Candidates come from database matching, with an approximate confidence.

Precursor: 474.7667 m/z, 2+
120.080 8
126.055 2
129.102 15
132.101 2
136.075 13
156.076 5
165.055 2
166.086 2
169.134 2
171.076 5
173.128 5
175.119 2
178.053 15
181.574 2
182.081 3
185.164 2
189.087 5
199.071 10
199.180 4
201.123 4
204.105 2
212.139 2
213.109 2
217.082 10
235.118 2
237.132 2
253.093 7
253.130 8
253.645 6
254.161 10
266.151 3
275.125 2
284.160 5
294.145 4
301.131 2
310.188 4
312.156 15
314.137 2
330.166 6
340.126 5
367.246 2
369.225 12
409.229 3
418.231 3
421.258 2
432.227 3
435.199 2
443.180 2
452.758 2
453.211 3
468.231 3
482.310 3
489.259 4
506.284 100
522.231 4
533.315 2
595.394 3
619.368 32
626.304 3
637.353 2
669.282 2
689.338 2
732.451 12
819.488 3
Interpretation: ESILPRPH - 99%
Molecular formula: C42H69N13O12
Mass error: -0.0 ppm
Explained intensity: 60%
Cleavages seen: 7 of 7
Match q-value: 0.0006
Measured neutral mass: 947.519 Da
Residues the ladder does not order: none
Matched peaks: y(4) at 506.284; y(5) at 619.368; b(3)-H2O at 312.156; y(6) at 732.451; PR internal at 254.161; b(2)-H2O at 199.071; b(2) at 217.082; y(2) at 253.130; y(4) 2+ at 253.645; b(3) at 330.166; a(2) at 189.087; y(1) at 156.076; SI-CO internal at 173.128; y(5) 2+ at 310.188; SI internal at 201.123; y(4)-NH3 at 489.259; y(7) at 819.488; y(3) at 409.229; LPR internal at 367.246; y(2)-H2O at 235.118

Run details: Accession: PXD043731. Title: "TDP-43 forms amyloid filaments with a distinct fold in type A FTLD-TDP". The sample was obtained from Homo sapiens. The peptides result from digestion with chymotrypsin. The fragmentation method was HCD, and the measurements were made on Orbitrap Eclipse.